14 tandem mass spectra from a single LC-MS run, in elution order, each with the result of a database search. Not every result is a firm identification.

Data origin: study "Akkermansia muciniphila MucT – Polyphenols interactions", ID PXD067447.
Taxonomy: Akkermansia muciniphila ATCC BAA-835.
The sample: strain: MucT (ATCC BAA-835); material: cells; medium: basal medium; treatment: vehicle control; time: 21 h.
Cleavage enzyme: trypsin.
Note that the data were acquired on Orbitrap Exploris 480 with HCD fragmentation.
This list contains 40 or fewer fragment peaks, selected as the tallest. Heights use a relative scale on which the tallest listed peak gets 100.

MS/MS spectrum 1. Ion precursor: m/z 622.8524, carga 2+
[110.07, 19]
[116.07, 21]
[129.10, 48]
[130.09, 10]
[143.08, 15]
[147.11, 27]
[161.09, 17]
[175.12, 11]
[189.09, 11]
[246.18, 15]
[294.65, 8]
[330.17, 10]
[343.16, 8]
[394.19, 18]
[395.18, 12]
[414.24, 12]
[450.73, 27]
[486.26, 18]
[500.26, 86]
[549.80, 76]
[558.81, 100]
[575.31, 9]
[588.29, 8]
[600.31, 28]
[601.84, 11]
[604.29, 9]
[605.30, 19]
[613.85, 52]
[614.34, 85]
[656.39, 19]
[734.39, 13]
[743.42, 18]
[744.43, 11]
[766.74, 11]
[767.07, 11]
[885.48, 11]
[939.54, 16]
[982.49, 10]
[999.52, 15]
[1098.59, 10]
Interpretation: RREESELVVK
Estimated confidence: 90%
Alternative assignments: none
What each peak is:
| m/z | ion |
|---|---|
| 147.11 | y1 |
| 246.18 | y2 |
| 394.19 | b6(2+) |
| 450.73 | b7(2+) |
| 999.52 | b8 |
| 500.26 | b8(2+) |
| 1098.59 | b9 |
| 549.80 | b9(2+) |
| 129.10 | y1-H2O |
| 130.09 | y1-NH3 |
| 982.49 | b8-NH3 |
| 613.85 | parent-H2O(2+) |
| 614.34 | parent-NH3(2+) |
| 330.17 | internal SEL |

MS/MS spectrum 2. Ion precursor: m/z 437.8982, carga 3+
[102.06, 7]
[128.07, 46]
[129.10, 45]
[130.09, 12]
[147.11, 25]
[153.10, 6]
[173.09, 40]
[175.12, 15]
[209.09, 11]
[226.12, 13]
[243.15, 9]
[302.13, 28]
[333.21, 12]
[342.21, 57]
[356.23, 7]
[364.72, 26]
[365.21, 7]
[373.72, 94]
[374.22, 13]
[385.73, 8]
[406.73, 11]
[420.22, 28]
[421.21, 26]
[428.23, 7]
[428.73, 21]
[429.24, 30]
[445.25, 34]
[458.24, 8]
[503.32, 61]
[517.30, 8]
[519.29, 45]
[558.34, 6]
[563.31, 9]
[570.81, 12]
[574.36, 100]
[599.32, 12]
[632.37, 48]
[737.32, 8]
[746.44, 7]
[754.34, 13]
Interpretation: NGPRAEEIAQAR
Estimated confidence: 90%
Alternative assignments: none
What each peak is:
| m/z | ion |
|---|---|
| 175.12 | y1 |
| 374.22 | y3 |
| 445.25 | y4 |
| 558.34 | y5 |
| 570.81 | y10(2+) |
| 599.32 | y11(2+) |
| 754.34 | b7 |
| 737.32 | b7-NH3 |
| 102.06 | Imm-E |

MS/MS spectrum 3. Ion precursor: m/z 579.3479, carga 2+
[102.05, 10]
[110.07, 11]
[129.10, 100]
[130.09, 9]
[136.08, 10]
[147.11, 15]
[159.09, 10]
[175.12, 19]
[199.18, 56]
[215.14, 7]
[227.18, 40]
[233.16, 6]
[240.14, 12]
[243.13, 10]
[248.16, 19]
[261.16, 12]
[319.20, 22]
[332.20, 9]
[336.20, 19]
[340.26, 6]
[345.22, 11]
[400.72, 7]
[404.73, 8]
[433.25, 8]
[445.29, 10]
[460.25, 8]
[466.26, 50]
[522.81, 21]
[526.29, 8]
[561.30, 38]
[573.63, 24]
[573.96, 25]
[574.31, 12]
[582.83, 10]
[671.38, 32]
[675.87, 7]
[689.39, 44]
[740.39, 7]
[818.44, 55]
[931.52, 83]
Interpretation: LILEKTDVAR
Estimated confidence: 99%
Alternative assignments: none
What each peak is:
| m/z | ion |
|---|---|
| 175.12 | y1 |
| 345.22 | y3 |
| 460.25 | y4 |
| 561.30 | y5 |
| 689.39 | y6 |
| 818.44 | y7 |
| 931.52 | y8 |
| 466.26 | y8(2+) |
| 522.81 | y9(2+) |
| 227.18 | b2 |
| 340.26 | b3 |
| 671.38 | y6-H2O |
| 336.20 | y6-H2O(2+) |
| 400.72 | y7-H2O(2+) |
| 199.18 | a2 |
| 215.14 | internal LE-CO |
| 243.13 | internal LE |
| 102.05 | Imm-E |

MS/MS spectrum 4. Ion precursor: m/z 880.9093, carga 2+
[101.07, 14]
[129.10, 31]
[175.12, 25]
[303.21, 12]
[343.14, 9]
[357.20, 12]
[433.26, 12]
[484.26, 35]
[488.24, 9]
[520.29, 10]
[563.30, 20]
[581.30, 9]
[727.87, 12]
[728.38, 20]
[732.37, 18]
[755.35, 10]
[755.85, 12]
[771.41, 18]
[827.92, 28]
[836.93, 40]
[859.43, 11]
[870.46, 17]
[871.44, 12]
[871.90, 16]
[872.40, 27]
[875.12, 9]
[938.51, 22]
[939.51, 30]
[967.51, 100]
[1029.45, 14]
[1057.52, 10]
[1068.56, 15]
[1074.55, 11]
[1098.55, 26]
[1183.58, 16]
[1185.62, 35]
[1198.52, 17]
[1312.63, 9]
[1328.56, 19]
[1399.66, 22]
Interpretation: IYRPSDTCFDEMKR
Estimated confidence: 90%
Alternative assignments: none
What each peak is:
| m/z | ion |
|---|---|
| 175.12 | y1 |
| 303.21 | y2 |
| 563.30 | y4 |
| 1029.45 | y8 |
| 1328.56 | y11 |
| 433.26 | b3 |
| 732.37 | b6 |
| 1198.52 | b10 |
| 871.90 | parent-H2O(2+) |
| 872.40 | parent-NH3(2+) |
Apparently also in the isolation window: SLAERVQESGKPMKMPPLNAYHR, charge 3, m/z 880.46; its peaks: y7 870.46, y8 967.51, b10 1057.52, y9 1098.55, b11 1185.62

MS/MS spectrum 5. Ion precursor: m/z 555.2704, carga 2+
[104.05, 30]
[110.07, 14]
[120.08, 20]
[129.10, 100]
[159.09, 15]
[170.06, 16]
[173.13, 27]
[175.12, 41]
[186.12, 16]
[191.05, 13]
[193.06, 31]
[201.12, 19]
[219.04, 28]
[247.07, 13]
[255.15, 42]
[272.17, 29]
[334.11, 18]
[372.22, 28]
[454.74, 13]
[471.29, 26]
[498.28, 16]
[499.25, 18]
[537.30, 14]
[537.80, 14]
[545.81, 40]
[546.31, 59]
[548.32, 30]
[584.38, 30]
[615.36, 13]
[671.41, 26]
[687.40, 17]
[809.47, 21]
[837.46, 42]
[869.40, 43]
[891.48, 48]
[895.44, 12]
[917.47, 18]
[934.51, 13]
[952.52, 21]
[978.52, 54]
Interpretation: SGKVVLSMDCA
Estimated confidence: 99%
Alternative assignments: none
What each peak is:
| m/z | ion |
|---|---|
| 193.06 | y2 |
| 372.22 | b4 |
| 471.29 | b5 |
| 584.38 | b6 |
| 671.41 | b7 |
| 917.47 | b9 |
| 255.15 | b3-H2O |
| 334.11 | internal SMD |
| 104.05 | Imm-M |

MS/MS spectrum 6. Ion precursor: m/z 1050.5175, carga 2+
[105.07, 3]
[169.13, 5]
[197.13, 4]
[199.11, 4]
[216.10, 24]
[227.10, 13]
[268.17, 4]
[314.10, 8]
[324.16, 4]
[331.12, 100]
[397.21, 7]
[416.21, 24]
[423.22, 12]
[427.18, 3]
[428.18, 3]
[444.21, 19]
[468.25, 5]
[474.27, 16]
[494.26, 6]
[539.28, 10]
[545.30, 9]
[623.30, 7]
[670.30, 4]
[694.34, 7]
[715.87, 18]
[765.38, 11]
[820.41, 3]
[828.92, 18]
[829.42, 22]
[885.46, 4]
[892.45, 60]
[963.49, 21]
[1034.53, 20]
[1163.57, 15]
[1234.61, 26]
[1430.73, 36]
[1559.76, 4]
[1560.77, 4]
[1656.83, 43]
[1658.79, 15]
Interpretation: SQDIPEPVAEAAPSYAPTTR
Estimated confidence: 99%
Alternative assignments: none
What each peak is:
| m/z | ion |
|---|---|
| 474.27 | y4 |
| 545.30 | y5 |
| 892.45 | y8 |
| 963.49 | y9 |
| 1034.53 | y10 |
| 1163.57 | y11 |
| 1234.61 | y12 |
| 1430.73 | y14 |
| 715.87 | y14(2+) |
| 1559.76 | y15 |
| 1656.83 | y16 |
| 828.92 | y16(2+) |
| 885.46 | y17(2+) |
| 216.10 | b2 |
| 331.12 | b3 |
| 444.21 | b4 |
| 670.30 | b6 |
| 820.41 | y16-NH3(2+) |
| 314.10 | b3-NH3 |
| 427.18 | b4-NH3 |
| 416.21 | a4 |
| 169.13 | internal PV-CO |
| 197.13 | internal PV |
| 199.11 | internal PT |
| 227.10 | internal PE |
| 268.17 | internal PVA |
| 324.16 | internal PEP |
| 397.21 | internal EPVA |
| 423.22 | internal PEPV |
| 468.25 | internal PVAEA |
| 494.26 | internal PEPVA |
| 539.28 | internal PVAEAA |
| 623.30 | internal PEPVAE |
| 829.42 | y16(2+)+i |
| 1560.77 | y15+i |

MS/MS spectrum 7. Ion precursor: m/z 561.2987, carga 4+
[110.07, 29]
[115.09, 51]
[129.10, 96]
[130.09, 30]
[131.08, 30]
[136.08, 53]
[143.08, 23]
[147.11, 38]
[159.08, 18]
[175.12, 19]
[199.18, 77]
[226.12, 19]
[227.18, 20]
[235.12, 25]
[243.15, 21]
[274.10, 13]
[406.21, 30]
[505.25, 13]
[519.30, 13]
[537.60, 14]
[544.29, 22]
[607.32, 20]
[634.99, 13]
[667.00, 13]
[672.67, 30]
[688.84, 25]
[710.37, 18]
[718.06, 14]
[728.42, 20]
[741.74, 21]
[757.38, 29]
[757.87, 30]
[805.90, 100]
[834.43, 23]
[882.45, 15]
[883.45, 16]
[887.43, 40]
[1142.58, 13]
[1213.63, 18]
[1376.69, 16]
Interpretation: LLNKYPHYAEAYVRDYVK
Estimated confidence: 99%
Alternative assignments: none
What each peak is:
| m/z | ion |
|---|---|
| 147.11 | y1 |
| 1142.58 | y9 |
| 1213.63 | y10 |
| 607.32 | y10(2+) |
| 1376.69 | y11 |
| 688.84 | y11(2+) |
| 757.38 | y12(2+) |
| 505.25 | y12(3+) |
| 805.90 | y13(2+) |
| 537.60 | y13(3+) |
| 887.43 | y14(2+) |
| 672.67 | y16(3+) |
| 710.37 | y17(3+) |
| 227.18 | b2 |
| 129.10 | y1-H2O |
| 130.09 | y1-NH3 |
| 199.18 | a2 |
| 235.12 | internal PH |
| 243.15 | internal NK |
| 406.21 | internal NKY |
| 110.07 | Imm-H |
| 136.08 | Imm-Y |
| 757.87 | y12(2+)+i |

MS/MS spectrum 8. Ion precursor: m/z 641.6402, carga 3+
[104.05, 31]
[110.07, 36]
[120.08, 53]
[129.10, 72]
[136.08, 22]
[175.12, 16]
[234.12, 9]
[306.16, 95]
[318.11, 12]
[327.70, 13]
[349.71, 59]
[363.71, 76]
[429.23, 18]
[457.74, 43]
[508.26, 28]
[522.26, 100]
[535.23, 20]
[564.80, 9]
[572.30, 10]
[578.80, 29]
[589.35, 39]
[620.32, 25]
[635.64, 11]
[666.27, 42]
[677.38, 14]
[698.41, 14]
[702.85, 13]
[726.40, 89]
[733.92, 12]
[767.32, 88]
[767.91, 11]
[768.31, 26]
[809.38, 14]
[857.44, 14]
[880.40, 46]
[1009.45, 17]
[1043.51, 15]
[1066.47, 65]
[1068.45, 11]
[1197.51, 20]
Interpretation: TFRIAHMGELTMNDMR
Estimated confidence: 99%
Alternative assignments: none
What each peak is:
| m/z | ion |
|---|---|
| 175.12 | y1 |
| 306.16 | y2 |
| 535.23 | y4 |
| 666.27 | y5 |
| 767.32 | y6 |
| 880.40 | y7 |
| 1009.45 | y8 |
| 1066.47 | y9 |
| 1197.51 | y10 |
| 589.35 | b5 |
| 726.40 | b6 |
| 363.71 | b6(2+) |
| 857.44 | b7 |
| 429.23 | b7(2+) |
| 457.74 | b8(2+) |
| 1043.51 | b9 |
| 522.26 | b9(2+) |
| 578.80 | b10(2+) |
| 809.38 | b14(2+) |
| 620.32 | b11-H2O(2+) |
| 698.41 | a6 |
| 635.64 | parent-H2O(3+) |
| 318.11 | internal MGE |
| 104.05 | Imm-M |
| 110.07 | Imm-H |
| 120.08 | Imm-F |

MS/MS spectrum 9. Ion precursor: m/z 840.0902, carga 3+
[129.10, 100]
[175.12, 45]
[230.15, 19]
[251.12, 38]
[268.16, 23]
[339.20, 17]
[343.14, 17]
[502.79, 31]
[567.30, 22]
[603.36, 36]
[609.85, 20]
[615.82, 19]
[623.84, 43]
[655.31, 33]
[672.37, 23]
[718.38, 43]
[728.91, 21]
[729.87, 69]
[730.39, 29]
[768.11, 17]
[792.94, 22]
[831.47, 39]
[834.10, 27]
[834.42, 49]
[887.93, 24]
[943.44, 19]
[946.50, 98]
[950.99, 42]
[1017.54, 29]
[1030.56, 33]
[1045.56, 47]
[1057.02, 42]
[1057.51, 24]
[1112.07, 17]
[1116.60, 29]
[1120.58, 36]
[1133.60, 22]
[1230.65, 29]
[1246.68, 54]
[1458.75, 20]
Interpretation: MFSETEQYKVRDIGLADFGRR
Estimated confidence: 60%
Alternative assignments: none
What each peak is:
| m/z | ion |
|---|---|
| 175.12 | y1 |
| 268.16 | y4(2+) |
| 502.79 | y9(2+) |
| 1120.58 | y19(2+) |
| 1112.07 | y19-NH3(2+) |
| 1057.02 | b18-H2O(2+) |
| 1057.51 | b18-NH3(2+) |
| 251.12 | a2 |
| 834.42 | parent-NH3(3+) |
Apparently also in the isolation window: TKDYVIRQELPLQSNDPMNAVDLDTAQKR, charge 4, m/z 840.43; its peaks: b2 230.15, y5 603.36, y6 718.38, y7 831.47, y8 946.50, y9 1045.56, y10 1116.60, b9 1133.60, y11 1230.65, b10 1246.68, y13 1458.75

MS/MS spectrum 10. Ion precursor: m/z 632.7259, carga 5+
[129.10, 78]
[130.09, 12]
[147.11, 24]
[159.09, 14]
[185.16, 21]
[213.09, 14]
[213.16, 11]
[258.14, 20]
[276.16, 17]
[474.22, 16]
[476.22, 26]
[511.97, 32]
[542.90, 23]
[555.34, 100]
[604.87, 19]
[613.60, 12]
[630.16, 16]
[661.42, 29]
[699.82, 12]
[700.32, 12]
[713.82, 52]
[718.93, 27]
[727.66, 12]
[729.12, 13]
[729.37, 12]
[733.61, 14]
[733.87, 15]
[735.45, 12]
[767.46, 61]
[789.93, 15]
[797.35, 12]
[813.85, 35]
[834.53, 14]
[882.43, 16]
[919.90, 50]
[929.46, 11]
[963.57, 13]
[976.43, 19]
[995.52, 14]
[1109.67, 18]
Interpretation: TKEDAHDYRYFPCPDLVPVRTAPLVEK
Estimated confidence: 90%
Alternative assignments: none
What each peak is:
| m/z | ion |
|---|---|
| 147.11 | y1 |
| 276.16 | y2 |
| 1109.67 | y10 |
| 555.34 | y10(2+) |
| 604.87 | y11(2+) |
| 661.42 | y12(2+) |
| 718.93 | y13(2+) |
| 767.46 | y14(2+) |
| 511.97 | y14(3+) |
| 474.22 | b4 |
| 713.82 | b11(2+) |
| 476.22 | b11(3+) |
| 813.85 | b13(2+) |
| 542.90 | b13(3+) |
| 919.90 | b15(2+) |
| 613.60 | b15(3+) |
| 976.43 | b16(2+) |
| 129.10 | y1-H2O |
| 130.09 | y1-NH3 |
| 258.14 | y2-H2O |
| 185.16 | internal LV-CO |
| 213.09 | internal PD |
| 213.16 | internal LV |

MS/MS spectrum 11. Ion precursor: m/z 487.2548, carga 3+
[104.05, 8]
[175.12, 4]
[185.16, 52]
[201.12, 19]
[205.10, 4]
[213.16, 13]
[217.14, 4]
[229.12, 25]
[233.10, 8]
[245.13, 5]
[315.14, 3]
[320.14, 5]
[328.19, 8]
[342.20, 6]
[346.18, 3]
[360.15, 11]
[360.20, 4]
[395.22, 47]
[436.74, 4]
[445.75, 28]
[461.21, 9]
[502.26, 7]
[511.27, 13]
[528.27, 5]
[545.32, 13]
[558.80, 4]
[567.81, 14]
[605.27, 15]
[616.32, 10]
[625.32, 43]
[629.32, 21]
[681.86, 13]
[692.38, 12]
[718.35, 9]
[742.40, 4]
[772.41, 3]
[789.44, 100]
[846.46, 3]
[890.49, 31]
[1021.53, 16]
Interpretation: [Gln->pyro-Glu]-QAHIGDIITCHIR
Estimated confidence: 90%
Alternative assignments: none
What each peak is:
| m/z | ion |
|---|---|
| 175.12 | y1 |
| 528.27 | y4 |
| 629.32 | y5 |
| 742.40 | y6 |
| 320.14 | b3 |
| 605.27 | b6 |
| 718.35 | b7 |
Apparently also in the isolation window: VLDLMTPFGKGQR, charge 3, m/z 487.94; its peaks: b2 213.16, b3 328.19, y5 545.32, y6 692.38, y7 789.44, y8 890.49, y9 1021.53

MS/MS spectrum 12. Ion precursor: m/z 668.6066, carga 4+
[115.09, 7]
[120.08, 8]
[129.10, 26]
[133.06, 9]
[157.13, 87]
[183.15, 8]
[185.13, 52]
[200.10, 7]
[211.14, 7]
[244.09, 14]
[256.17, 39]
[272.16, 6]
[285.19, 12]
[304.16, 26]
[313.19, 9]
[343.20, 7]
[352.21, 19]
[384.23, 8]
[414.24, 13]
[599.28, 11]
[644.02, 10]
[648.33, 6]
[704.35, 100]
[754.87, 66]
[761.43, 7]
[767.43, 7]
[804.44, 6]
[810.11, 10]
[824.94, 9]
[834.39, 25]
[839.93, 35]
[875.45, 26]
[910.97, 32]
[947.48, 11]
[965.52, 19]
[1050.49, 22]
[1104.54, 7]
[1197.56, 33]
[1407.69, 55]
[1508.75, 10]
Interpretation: DQEQLKPALDAFQKQIDERISAK
Estimated confidence: 60%
Alternative assignments: none
What each peak is:
| m/z | ion |
|---|---|
| 352.21 | y6(2+) |
| 767.43 | y13(2+) |
| 824.94 | y14(2+) |
| 965.52 | y17(2+) |
| 644.02 | y17(3+) |
| 810.11 | y21(3+) |
| 244.09 | b2 |
| 129.10 | y1-H2O |
| 343.20 | y6-H2O(2+) |
| 120.08 | Imm-F |
Apparently also in the isolation window: AIAAGITPIFCIGETKDER, charge 3, m/z 669.02; its peaks: b2 185.13, b3 256.17, y2 304.16, b5 384.23, y5 648.33, y7 834.39, y8 947.48, y9 1050.49, y10 1197.56, y12 1407.69, y13 1508.75

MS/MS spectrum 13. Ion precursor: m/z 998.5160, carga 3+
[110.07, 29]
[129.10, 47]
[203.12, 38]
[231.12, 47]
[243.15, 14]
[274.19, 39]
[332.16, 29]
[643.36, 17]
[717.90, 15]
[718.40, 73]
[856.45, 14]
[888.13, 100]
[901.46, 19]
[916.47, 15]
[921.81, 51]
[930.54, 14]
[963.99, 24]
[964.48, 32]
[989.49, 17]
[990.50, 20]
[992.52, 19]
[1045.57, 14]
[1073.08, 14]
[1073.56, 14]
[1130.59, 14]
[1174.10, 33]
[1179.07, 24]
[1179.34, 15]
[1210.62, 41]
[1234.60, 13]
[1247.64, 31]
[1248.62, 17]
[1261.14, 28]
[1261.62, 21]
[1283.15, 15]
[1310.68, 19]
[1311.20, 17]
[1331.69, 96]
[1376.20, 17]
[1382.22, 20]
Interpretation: MVTPAFSDCINKLGVDEKDVIPFGRNK
Estimated confidence: 90%
Alternative assignments: none
What each peak is:
| m/z | ion |
|---|---|
| 718.40 | y6 |
| 930.54 | y8 |
| 1045.57 | y9 |
| 1073.08 | y19(2+) |
| 1130.59 | y20(2+) |
| 1174.10 | y21(2+) |
| 1247.64 | y22(2+) |
| 1283.15 | y23(2+) |
| 1331.69 | y24(2+) |
| 888.13 | y24(3+) |
| 1382.22 | y25(2+) |
| 921.81 | y25(3+) |
| 231.12 | b2 |
| 332.16 | b3 |
| 129.10 | y1-H2O |
| 243.15 | y2-H2O |
| 643.36 | y11-NH3(2+) |
| 203.12 | a2 |
| 992.52 | parent-H2O(3+) |

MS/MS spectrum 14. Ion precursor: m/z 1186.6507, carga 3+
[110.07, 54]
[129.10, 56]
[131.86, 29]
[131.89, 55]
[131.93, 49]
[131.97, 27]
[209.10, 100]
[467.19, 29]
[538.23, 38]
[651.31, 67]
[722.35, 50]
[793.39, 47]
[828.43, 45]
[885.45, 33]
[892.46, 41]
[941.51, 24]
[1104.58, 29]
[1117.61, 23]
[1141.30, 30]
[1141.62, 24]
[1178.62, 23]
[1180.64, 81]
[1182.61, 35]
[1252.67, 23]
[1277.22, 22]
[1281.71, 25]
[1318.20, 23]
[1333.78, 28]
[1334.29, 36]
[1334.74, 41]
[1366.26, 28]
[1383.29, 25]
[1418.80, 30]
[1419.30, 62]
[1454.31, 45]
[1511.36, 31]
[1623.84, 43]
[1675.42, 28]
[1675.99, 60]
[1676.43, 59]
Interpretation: HAEEALAAVLESIKEGVKESGKVQIIGFGTFATK
Estimated confidence: 90%
Alternative assignments: none
What each peak is:
| m/z | ion |
|---|---|
| 828.43 | y8 |
| 941.51 | y9 |
| 1281.71 | y12 |
| 1277.22 | y24(2+) |
| 1383.29 | y26(2+) |
| 1418.80 | y27(2+) |
| 1454.31 | y28(2+) |
| 1675.42 | y32(2+) |
| 209.10 | b2 |
| 467.19 | b4 |
| 538.23 | b5 |
| 651.31 | b6 |
| 722.35 | b7 |
| 793.39 | b8 |
| 892.46 | b9 |
| 1252.67 | b24(2+) |
| 129.10 | y1-H2O |
| 1180.64 | parent-H2O(3+) |
| 110.07 | Imm-H |
| 1419.30 | y27(2+)+i |